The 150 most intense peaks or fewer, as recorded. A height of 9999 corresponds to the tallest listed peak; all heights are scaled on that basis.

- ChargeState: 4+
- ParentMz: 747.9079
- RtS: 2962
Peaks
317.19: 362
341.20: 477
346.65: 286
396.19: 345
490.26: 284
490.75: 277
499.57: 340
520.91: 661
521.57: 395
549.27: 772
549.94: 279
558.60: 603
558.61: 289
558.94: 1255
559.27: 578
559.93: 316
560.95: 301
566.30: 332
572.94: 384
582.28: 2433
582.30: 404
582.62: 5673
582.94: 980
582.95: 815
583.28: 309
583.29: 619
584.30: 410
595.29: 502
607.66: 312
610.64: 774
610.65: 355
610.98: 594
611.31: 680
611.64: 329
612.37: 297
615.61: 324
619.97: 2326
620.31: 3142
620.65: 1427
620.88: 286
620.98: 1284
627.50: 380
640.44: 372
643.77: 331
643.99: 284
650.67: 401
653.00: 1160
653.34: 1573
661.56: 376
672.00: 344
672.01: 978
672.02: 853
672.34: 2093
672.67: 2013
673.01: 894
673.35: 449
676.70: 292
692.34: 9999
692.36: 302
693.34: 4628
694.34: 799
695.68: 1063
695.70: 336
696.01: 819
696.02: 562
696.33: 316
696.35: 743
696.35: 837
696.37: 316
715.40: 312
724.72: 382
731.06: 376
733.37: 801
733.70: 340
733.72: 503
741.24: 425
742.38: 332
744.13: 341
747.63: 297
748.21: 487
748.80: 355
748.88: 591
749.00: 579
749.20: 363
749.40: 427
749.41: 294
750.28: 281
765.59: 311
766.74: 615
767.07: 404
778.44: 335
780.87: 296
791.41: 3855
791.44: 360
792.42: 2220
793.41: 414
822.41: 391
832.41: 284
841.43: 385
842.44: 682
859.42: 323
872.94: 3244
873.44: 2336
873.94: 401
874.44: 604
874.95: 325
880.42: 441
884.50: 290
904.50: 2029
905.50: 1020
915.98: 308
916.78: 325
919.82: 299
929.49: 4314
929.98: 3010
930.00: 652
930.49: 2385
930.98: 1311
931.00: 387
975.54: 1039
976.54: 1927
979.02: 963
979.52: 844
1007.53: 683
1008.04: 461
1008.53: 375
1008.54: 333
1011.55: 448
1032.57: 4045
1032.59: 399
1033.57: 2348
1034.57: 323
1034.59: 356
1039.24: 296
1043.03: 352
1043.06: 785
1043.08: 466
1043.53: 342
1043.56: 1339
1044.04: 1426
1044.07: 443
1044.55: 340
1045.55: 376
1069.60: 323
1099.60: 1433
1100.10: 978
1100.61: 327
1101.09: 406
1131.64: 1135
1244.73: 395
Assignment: M(ox)RIAEVYHGRLAM(ox)LAIVGALVPDYLGK [0.98]
Chemical formula: C135H222N36O36S2
Theoretical neutral mass: 2987.6089 Da
Precursor mass error: -2.1 ppm
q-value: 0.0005
Protein match: Chloroplast light-harvesting complex I protein Lhca1 (A4QPI5)
Residues: 387-413
Residues whose order the peaks leave open: M1-L14, D23-Y24, L25-K27
Peak annotations:
692.34	y6
582.62	b15^3+
1032.57	y10
791.41	y7
872.94	b15^2+
620.31	b16^3+
929.98	b16^2+
904.50	y8
653.34	b17^3+
1099.60	b20^2+
1043.56	b19^2+
558.94	b14^3+
1131.64	y11
975.54	y9
905.50	y8 M+1
979.02	b17^2+
672.02	b11^2+ or b18^3+
696.01	b19^3+
595.29	y5
1244.73	y12
317.19	y3

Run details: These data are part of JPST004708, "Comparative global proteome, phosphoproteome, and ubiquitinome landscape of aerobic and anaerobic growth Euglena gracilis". Sampled organism(s): Euglena gracilis. Sample conditions: strain: NIES-48; material: cells; treatment: anaerobic (sealed, dark, no shaking, 2 days); medium: nitrogen-free modified Cramer-Myers medium pH 3.5; extract: K-epsilon-GG ubiquitin remnant peptide enrichment; method: timsTOF HT, 60 min gradient, DDA. enzyme=trypsin. Fragment m/z values are accurate only to about 0.5.